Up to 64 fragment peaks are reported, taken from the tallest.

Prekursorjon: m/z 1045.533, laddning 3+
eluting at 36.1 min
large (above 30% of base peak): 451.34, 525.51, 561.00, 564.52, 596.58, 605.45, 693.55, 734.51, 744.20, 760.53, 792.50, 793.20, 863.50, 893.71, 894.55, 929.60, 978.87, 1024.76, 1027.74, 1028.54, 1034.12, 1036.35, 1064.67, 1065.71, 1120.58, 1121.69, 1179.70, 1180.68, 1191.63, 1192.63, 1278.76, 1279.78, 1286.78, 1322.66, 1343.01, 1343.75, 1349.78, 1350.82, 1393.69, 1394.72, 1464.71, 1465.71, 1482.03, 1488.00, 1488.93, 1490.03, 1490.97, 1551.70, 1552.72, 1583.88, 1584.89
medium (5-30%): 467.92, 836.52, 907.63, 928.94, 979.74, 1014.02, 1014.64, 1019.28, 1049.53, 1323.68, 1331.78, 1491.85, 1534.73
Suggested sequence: [TMTpro]-SNVEEADAAMAASPHAVDGNTVELK[TMTpro]
Probability: 0.99
Chemical formula: C120[13C]14H218N32[15N]4O47S; Bonds covered: 19 of 24; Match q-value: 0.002; Organism: Homo sapiens
Ion assignments:
y1	451.34
b6++	467.92
y2	564.52
b3	605.45
y3	693.55
b4 or y19+++	734.51
y4	792.50
b5	863.50
b15++ or y5	893.71
b16++	928.94
b17++	978.87
b18++	1036.35
b7	1049.53
y7	1064.67
y7 M+1	1065.71
b8	1120.58
b20++	1121.69
y8	1179.70
y8 M+1	1180.68
b9	1191.63
b9 M+1	1192.63
y9	1278.76
y9 M+1	1279.78
b10	1322.66
b10 M+1	1323.68
y10-H2O	1331.78
b24++	1343.01
y10	1349.78
y10 M+1	1350.82
b11	1393.69
b11 M+1	1394.72
b12	1464.71
b13-NH3	1534.73
b13	1551.70
b13 M+1	1552.72
y12	1583.88
y12 M+1	1584.89

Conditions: The sample derives from Homo sapiens. The sample: strain: HEK293T; material: cultured cells; extract: AHA-labelled newly synthesized proteins, streptavidin enrichment. Proteolysis: trypsin. Measured on Orbitrap Fusion Lumos (CID). MS2 resolution: low (0.5 m/z tolerance).